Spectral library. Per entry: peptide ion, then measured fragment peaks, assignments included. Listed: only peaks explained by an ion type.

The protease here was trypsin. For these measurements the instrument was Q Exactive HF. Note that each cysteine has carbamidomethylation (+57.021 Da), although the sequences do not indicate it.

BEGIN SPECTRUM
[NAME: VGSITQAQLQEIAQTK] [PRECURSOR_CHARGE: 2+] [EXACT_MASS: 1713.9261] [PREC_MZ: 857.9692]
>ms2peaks
157.10, 96 "b2";
200.10, 93 "internal QA";
215.14, 90 "internal IT";
226.12, 398 "b3-H2O";
230.11, 266 "internal TQ";
244.13, 474 "b3";
248.16, 290 "y2";
301.15, 116 "internal TQA";
339.20, 265 "b4-H2O";
358.21, 85 "y3-H2O";
359.19, 333 "y3-NH3";
371.19, 117 "internal LQE";
376.22, 260 "y3";
440.25, 89 "b5-H2O";
447.26, 999 "y4";
560.34, 305 "y5";
568.30, 86 "b6-H2O";
569.30, 85 "b6-NH3";
689.38, 361 "y6";
785.41, 105 "b8";
799.43, 111 "y7-H2O";
800.42, 106 "y7-NH3";
817.44, 306 "y7";
930.52, 457 "y8";
1041.56, 100 "y9-NH3";
1058.57, 424 "y9";
1129.61, 859 "y10";
1240.66, 218 "y11-NH3";
1257.67, 346 "y11";
1358.72, 665 "y12"
END SPECTRUM
Probability: 0.99

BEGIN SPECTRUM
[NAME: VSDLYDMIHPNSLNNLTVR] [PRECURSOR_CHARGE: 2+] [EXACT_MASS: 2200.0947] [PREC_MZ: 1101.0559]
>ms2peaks
175.12, 96 "y1";
201.12, 29 "internal SL";
235.12, 23 "internal HP";
284.12, 56 "b3-H2O";
302.13, 143 "b3";
316.15, 59 "internal SDL";
375.23, 50 "y3";
382.19, 46 "internal MIH";
387.22, 48 "a4";
415.22, 58 "b4";
523.22, 23 "internal LYDM";
623.84, 56 "y11-H2O++";
632.84, 48 "y11++";
693.31, 99 "b6";
716.40, 29 "y6";
806.33, 25 "b7-H2O";
824.34, 95 "b7";
829.48, 27 "y7";
916.52, 53 "y8";
937.43, 25 "b8";
1030.55, 28 "y9";
1046.49, 22 "a9";
1074.48, 130 "b9";
1110.59, 73 "y10-NH3";
1127.61, 999 "y10";
1264.67, 442 "y11";
1377.77, 100 "y12";
1508.79, 23 "y13";
1786.86, 45 "y15"
END SPECTRUM
Probability: 0.99

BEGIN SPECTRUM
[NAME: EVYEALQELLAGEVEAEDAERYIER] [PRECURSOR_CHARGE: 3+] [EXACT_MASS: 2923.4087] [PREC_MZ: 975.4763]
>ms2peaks
175.12, 262 "y1";
201.12, 592 "a2";
211.11, 144 "b2-H2O";
229.12, 450 "b2";
258.11, 156 "internal QE";
265.12, 167 "internal YE-CO";
293.11, 677 "internal YE";
364.15, 595 "internal YEA";
371.19, 166 "internal LQE";
374.17, 283 "b3-H2O";
392.18, 198 "b3";
442.23, 168 "internal EALQ";
468.75, 197 "y7++";
503.21, 243 "b4-H2O";
521.22, 194 "b4";
574.25, 268 "b5-H2O";
592.26, 203 "b5";
740.35, 92 "y12++";
833.38, 533 "y14++";
868.90, 560 "y15++";
925.44, 485 "y16++";
936.48, 281 "y7";
981.97, 411 "y17++";
1046.51, 466 "y18++";
1047.01, 794 "y18++ M+1";
1102.02, 336 "y19-NH3++";
1110.54, 561 "y19++";
1111.04, 889 "y19++ M+1";
1167.08, 603 "y20++";
1167.58, 999 "y20++ M+1";
1202.61, 438 "y21++";
1267.12, 193 "y22++";
1267.63, 343 "y22++ M+1";
1348.64, 194 "y23++"
END SPECTRUM
Probability: 0.99

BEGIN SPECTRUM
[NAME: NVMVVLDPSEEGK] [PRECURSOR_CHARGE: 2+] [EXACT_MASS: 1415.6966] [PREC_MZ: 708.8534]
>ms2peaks
186.12, 967 "a2";
201.12, 197 "internal LD-CO";
203.12, 143 "internal VM-CO";
214.12, 664 "b2";
229.12, 554 "internal LD";
231.11, 140 "internal VM";
333.18, 148 "y3";
345.16, 521 "b3";
646.30, 999 "y6";
874.41, 132 "y8";
973.48, 151 "y9"
END SPECTRUM
Probability: 0.99

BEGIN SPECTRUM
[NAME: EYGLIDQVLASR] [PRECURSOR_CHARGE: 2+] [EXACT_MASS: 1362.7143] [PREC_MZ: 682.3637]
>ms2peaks
171.11, 27 "internal GL";
175.12, 128 "y1";
221.09, 25 "internal YG";
244.09, 53 "internal DQ";
262.15, 167 "y2";
265.12, 536 "a2";
275.10, 494 "b2-H2O";
293.11, 53 "b2";
316.16, 32 "y3-NH3";
332.12, 128 "b3-H2O";
333.19, 311 "y3";
343.16, 86 "internal DQV";
350.13, 271 "b3";
357.18, 33 "internal IDQ";
429.24, 28 "y4-NH3";
435.23, 117 "a4";
445.21, 115 "b4-H2O";
446.27, 295 "y4";
456.25, 32 "internal IDQV";
463.22, 41 "b4";
545.34, 201 "y5";
558.29, 29 "b5-H2O";
656.38, 88 "y6-NH3";
673.40, 459 "y6";
771.40, 53 "y7-NH3";
788.42, 999 "y7";
901.51, 907 "y8";
1071.61, 498 "y10"
END SPECTRUM
Probability: 0.99